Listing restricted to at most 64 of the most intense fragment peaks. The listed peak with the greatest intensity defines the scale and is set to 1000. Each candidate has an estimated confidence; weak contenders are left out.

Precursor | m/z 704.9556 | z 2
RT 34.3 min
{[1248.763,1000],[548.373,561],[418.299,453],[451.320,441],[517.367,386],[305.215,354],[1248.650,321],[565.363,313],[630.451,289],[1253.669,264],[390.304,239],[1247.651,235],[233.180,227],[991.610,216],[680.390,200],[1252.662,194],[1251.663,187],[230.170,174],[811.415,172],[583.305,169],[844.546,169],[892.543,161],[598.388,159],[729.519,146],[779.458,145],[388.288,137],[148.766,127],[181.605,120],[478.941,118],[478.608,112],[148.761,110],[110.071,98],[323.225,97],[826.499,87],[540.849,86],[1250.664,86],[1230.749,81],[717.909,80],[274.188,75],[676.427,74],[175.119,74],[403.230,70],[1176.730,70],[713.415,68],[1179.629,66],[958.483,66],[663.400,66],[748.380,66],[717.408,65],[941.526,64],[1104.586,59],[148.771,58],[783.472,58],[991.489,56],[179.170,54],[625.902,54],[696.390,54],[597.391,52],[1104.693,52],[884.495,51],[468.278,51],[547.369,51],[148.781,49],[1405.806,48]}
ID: [TMTpro]-IVLVDNK[TMTpro]
Chance of being right: 45%
Not ruled out: [TMTpro]-IVLDVNK[TMTpro] (30%)
Peak annotations (top candidate): 451.32 = y1, 565.36 = y2, 680.39 = y3, 779.46 = y4, 892.54 = y5, 991.61 = y6, 418.30 = b1, 517.37 = b2, 630.45 = b3, 729.52 = b4, 844.55 = b5, 390.30 = a1, 305.22 = intact tag

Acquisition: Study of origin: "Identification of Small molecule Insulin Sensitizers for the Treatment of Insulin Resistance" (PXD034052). Source species: Mus musculus. Recorded for this sample: multiplex: pooled TMTpro-16plex channels of mixed experimental conditions. Digestion of the proteins employed trypsin. Acquired on Orbitrap Eclipse with HCD.